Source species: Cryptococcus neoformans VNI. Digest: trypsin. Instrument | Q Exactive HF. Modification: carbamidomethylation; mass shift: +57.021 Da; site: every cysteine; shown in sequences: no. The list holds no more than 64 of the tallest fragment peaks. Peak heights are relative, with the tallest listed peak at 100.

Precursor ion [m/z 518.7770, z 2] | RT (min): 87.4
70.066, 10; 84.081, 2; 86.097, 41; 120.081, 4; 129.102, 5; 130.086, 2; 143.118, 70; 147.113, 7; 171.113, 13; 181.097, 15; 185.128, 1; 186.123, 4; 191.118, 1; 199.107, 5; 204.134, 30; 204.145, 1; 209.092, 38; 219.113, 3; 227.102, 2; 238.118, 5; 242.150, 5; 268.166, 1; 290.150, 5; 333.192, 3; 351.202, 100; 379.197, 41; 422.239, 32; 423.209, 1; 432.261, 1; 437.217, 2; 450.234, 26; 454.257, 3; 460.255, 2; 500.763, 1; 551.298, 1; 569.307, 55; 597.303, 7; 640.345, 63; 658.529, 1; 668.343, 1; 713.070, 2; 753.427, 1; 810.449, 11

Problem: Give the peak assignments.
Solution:
70.066 → immonium P
84.081 → immonium K-NH3
86.097 → immonium L/I
120.081 → immonium F
129.102 → y1-H2O
130.086 → y1-NH3
143.118 → GL-CO internal
147.113 → y1
171.113 → GL internal
185.128 → LA internal
186.123 → y2-H2O
191.118 → AF-CO internal
199.107 → a2
204.134 → y2
209.092 → b2-H2O
219.113 → AF internal
227.102 → b2
242.150 → GLA internal
268.166 → PGL internal
290.150 → AFA internal
333.192 → y3-H2O
351.202 → y3
379.197 → b4-H2O
422.239 → y4
437.217 → AFAF internal
450.234 → b5-H2O
454.257 → y9++
569.307 → y5
597.303 → b6-H2O
640.345 → y6
668.343 → b7-H2O
753.427 → y7
810.449 → y8

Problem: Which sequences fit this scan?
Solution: EPGLAFAFGK
Probability correct: 99%
Close rivals: n/a